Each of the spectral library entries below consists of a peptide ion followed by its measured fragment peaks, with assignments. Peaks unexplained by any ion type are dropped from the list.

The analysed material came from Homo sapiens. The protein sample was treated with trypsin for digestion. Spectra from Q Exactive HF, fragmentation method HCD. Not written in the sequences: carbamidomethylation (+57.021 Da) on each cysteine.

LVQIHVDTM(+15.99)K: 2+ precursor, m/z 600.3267
84.05 17 immonium Q-NH3
84.08 22 immonium K-NH3
86.10 76 immonium L/I
101.07 51 immonium Q
110.07 16 immonium H
129.10 40 y1-H2O
130.09 18 y1-NH3
147.11 27 y1
185.17 100 a2
213.16 37 b2
214.16 9 QI-CO internal
228.13 8 VQ internal
242.15 6 QI internal
294.15 7 y2
341.22 60 b3
352.16 6 HVD internal
395.19 25 y3
446.22 7 y4-CH4SO
485.25 9 y8-H2O 2+
485.74 9 y8-NH3 2+
510.23 19 y4
543.79 5 y9 2+
545.29 6 y5-CH4SO
568.33 7 precursor-CH4SO 2+
609.29 10 y5
682.35 39 y6-CH4SO
690.44 6 b6
746.35 52 y6
795.44 18 y7-CH4SO
805.46 6 b7
859.43 24 y7
923.49 17 y8-CH4SO
970.48 6 y8-NH3
987.49 16 y8
Confidence: secure, 99%

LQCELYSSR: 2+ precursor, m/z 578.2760
84.04 26 immonium E-H2O
86.10 100 immonium L/I
101.07 25 immonium Q
102.06 9 immonium E
136.08 20 immonium Y
175.12 23 y1
225.12 12 b2-NH3
242.15 17 b2
512.25 9 y4
625.33 13 y5
754.37 18 y6
914.41 50 y7
1025.43 9 y8-NH3
1042.46 8 y8
Confidence: secure, 99%

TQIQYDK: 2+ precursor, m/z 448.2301
74.06 100 a1
84.05 39 immonium Q-NH3
84.08 50 immonium K-NH3
86.10 70 immonium L/I
101.07 30 immonium Q
129.10 40 y1-H2O
130.09 23 y1-NH3
136.08 12 immonium Y
147.11 34 y1
212.10 6 b2-H2O
230.11 53 b2
262.14 29 y2
425.20 30 y3
535.26 7 y4-H2O
536.23 17 y4-NH3
553.26 7 y4
666.35 8 y5
Confidence: secure, 99%

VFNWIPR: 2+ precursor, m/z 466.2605
70.07 23 immonium P
72.08 83 immonium V
86.10 64 immonium L/I
120.08 100 immonium F
175.12 23 y1
219.15 70 a2
247.14 10 b2
255.15 10 y2-NH3
272.17 27 y2
273.13 6 NW-CO internal
301.13 6 NW internal
385.25 18 y3
571.34 20 y4
685.38 61 y5
Confidence: secure, 99%